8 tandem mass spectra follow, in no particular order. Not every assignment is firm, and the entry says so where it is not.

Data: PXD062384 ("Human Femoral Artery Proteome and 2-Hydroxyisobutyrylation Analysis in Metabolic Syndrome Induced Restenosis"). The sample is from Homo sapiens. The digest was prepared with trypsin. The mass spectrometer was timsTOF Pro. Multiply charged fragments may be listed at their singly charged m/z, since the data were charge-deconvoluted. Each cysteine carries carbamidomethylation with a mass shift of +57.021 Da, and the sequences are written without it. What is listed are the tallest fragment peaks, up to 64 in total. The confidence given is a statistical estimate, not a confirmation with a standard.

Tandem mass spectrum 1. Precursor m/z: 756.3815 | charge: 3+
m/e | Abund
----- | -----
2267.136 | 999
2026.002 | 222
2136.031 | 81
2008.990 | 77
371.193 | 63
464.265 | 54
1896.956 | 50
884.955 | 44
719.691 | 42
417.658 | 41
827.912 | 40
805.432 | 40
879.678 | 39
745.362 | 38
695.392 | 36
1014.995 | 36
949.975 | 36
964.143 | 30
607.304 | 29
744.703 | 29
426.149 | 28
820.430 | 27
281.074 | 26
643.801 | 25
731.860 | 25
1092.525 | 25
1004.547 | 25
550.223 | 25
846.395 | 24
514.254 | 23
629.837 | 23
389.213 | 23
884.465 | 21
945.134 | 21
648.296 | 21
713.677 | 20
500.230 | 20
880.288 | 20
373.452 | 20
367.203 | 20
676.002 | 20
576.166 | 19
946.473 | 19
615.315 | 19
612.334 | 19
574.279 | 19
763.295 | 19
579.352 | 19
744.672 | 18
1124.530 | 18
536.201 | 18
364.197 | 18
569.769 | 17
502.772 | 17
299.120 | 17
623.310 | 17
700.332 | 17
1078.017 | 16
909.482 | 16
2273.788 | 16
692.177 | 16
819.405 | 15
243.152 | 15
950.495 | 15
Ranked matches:
#1 LQEEIQLKEEAENNLAAFR, carrying a sodium ion in place of a proton (+21.982 Da) at an undetermined site (40%)
Annotated peaks: 371.193 [b3], 464.265 [y4], 500.230 [b4], 514.254 [y9++], 569.769 [y10-H2O++], 676.002 [y17+++], 731.860 [b12++], 805.432 [y7], 819.405 [y14-NH3++], 827.912 [y14++], 884.465 [y15++], 1896.956 [y16], 2008.990 [y17-NH3], 2026.002 [y17], 2136.031 [y18-H2O], 2267.136 [precursor]

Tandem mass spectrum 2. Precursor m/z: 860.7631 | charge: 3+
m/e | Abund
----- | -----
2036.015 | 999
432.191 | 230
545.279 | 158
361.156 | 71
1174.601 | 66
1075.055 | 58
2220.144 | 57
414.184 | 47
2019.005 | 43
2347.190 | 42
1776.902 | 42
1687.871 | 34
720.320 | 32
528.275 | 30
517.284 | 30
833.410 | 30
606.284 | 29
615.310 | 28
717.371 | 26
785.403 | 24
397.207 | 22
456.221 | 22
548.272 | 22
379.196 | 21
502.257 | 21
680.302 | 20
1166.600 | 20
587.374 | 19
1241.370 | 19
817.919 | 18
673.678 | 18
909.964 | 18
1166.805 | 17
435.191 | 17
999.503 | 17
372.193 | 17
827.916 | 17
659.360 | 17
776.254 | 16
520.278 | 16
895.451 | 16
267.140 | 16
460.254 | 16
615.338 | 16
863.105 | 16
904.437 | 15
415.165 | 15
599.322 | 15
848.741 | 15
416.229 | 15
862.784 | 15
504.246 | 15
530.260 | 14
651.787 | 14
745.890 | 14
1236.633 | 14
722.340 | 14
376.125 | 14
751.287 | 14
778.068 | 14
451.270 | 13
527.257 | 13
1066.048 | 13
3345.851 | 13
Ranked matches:
#1 TMQALPYSTVGN[Deamidated]SNN[Deamidated]YLHLSVLR (25%)
#2 TMQALPYSTVGN[Deamidated]SN[Deamidated]NYLHLSVLR (25%)
Annotated peaks (top candidate): 361.156 [b3], 414.184 [b4-H2O], 415.165 [b4-NH3], 432.191 [b4], 451.270 [internal LHLS], 517.284 [a5], 545.279 [b5], 548.272 [internal PYSTV], 615.338 [y10++], 785.403 [y14-H2O++], 1066.048 [y19-H2O++], 1075.055 [y19++], 1174.601 [y21++], 2019.005 [y18-NH3], 2036.015 [y18], 2220.144 [y20]

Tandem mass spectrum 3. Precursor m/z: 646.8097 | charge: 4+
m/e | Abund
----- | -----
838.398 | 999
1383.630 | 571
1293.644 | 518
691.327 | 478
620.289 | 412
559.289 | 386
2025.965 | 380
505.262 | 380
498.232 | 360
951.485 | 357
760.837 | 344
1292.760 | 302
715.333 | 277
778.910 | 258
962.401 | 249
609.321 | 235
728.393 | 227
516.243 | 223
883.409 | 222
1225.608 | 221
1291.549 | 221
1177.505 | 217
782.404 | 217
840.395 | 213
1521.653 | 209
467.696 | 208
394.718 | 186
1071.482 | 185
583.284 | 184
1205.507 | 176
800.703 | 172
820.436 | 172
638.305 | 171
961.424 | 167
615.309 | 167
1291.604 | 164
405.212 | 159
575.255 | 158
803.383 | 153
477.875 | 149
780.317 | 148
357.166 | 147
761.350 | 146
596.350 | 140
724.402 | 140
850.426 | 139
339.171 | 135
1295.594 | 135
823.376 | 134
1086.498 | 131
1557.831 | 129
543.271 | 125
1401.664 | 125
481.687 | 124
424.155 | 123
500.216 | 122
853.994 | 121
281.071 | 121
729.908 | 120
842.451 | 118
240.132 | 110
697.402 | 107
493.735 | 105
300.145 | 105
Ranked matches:
#1 AIMKDPDDHTVCHLLFAN[Deamidated]QTEK (90%)
Formula: C111H174N30O37S2
Annotated peaks: 505.262 [y4], 559.289 [b5], 620.289 [y5], 691.327 [y6], 760.837 [b13++], 800.703 [y20+++], 838.398 [y7], 951.485 [y8], 1383.630 [b12], 2025.965 [y17]

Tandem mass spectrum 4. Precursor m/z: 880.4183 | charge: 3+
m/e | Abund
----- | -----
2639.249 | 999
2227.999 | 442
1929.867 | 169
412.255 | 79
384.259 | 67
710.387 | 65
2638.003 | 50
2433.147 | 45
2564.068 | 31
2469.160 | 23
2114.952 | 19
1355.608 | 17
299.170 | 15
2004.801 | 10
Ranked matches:
#1 GLAGLP[Oxidation]GQP[Oxidation]GPP[Oxidation]GHP[Oxidation]GPP[Oxidation]GEP[Oxidation]GTDGAAGK (30%)
Annotated peaks: 299.170 [b4], 412.255 [b5], 710.387 [b8], 1355.608 [y15], 1929.867 [y21], 2114.952 [y23], 2227.999 [y24], 2469.160 [y27], 2639.249 [precursor]

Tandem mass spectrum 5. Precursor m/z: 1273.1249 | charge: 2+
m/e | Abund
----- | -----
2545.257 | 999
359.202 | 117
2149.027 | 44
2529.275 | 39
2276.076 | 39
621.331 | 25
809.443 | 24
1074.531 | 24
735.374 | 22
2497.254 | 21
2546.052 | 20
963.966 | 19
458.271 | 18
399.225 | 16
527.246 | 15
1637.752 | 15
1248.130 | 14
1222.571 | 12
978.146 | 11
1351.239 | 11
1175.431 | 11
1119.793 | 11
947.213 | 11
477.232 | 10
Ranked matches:
#1 GLVEPVDVVDN[Deamidated]ADGTQTVNYVPSR (60%)
#2 GLVEPVDVVDNADGTQ[Deamidated]TVNYVPSR (25%)
#3 GLVEPVDVVDNADGTQTVN[Deamidated]YVPSR (5%)
Annotated peaks (top candidate): 359.202 [y3], 399.225 [b4], 458.271 [y4], 621.331 [y5], 735.374 [y6], 809.443 [b8], 1637.752 [y15], 2276.076 [y21], 2545.257 [precursor]

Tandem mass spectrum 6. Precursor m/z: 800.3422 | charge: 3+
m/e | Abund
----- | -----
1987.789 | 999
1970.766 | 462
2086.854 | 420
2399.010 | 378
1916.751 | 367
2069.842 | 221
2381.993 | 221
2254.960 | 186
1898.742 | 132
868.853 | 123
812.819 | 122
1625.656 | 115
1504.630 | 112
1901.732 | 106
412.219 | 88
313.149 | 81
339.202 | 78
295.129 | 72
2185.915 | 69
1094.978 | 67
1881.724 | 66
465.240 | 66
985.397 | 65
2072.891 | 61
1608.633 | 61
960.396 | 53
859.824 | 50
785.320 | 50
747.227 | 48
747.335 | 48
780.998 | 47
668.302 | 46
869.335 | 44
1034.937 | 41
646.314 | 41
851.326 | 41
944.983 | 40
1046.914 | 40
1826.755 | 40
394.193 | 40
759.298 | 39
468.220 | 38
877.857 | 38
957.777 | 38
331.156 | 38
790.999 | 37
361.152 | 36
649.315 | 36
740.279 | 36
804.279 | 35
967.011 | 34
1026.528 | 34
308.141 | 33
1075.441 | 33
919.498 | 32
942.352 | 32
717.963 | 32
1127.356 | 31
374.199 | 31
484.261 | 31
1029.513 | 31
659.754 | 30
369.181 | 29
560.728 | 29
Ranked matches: not identified

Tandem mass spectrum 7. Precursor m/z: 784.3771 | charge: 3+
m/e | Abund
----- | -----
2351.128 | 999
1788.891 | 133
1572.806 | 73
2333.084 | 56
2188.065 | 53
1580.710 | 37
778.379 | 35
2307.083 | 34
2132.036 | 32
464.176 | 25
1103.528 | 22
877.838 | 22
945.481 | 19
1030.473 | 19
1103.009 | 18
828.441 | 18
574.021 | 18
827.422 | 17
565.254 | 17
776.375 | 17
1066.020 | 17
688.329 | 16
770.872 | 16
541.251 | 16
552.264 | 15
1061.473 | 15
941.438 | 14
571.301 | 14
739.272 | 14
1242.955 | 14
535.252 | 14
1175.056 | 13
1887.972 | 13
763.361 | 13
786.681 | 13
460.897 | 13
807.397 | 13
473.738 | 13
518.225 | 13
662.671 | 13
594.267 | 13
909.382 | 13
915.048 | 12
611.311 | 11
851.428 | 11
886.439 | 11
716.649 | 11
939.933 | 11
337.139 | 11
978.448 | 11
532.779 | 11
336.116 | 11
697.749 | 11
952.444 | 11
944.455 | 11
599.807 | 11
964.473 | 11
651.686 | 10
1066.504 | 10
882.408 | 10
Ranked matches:
#1 YGN[Deamidated]QVSEHTLGTVHTHSAHFK (95%)
Formula: C103H151N31O33
Annotated peaks: 336.116 [b3], 464.176 [b4], 473.738 [y8-H2O++], 571.301 [y5-H2O], 594.267 [b11++], 611.311 [y11++], 778.379 [precursor-H2O+++], 827.422 [y7], 851.428 [y15++], 886.439 [y16-NH3++], 952.444 [b18-NH3++], 964.473 [y8], 1066.020 [y19++], 1103.009 [b20++], 1572.806 [y14], 1788.891 [y16], 1887.972 [y17], 2188.065 [y20], 2351.128 [precursor]

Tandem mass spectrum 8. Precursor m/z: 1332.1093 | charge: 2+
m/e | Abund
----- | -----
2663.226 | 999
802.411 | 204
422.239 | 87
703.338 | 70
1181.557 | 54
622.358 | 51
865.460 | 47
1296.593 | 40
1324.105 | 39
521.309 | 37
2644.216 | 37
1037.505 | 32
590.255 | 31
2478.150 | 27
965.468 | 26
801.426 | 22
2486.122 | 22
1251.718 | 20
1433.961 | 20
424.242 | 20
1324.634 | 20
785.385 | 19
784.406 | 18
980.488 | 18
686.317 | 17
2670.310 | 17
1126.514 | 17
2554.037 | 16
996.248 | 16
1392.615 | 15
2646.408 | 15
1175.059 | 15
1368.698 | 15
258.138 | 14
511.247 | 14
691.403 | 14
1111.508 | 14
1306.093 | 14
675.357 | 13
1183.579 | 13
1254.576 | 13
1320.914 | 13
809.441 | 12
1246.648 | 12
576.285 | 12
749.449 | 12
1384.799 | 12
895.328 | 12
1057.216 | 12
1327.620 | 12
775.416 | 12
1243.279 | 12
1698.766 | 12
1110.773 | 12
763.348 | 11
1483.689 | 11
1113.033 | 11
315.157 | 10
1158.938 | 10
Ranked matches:
#1 AN[Deamidated]QQFLVYCEIDGSGN[Deamidated]GWTVFQK (45%)
#2 ANQ[Deamidated]QFLVYCEIDGSGN[Deamidated]GWTVFQK (30%)
#3 ANQQ[Deamidated]FLVYCEIDGSGN[Deamidated]GWTVFQK (15%)
Annotated peaks (top candidate): 422.239 [y3], 521.309 [y4], 590.255 [b5], 622.358 [y5], 686.317 [b6-NH3], 703.338 [b6], 784.406 [b7-H2O], 785.385 [b7-NH3], 802.411 [b7], 865.460 [y7], 965.468 [b8], 980.488 [y8], 1037.505 [y9], 1175.059 [y20++], 1181.557 [y11], 1296.593 [y12], 1698.766 [y15], 2663.226 [precursor]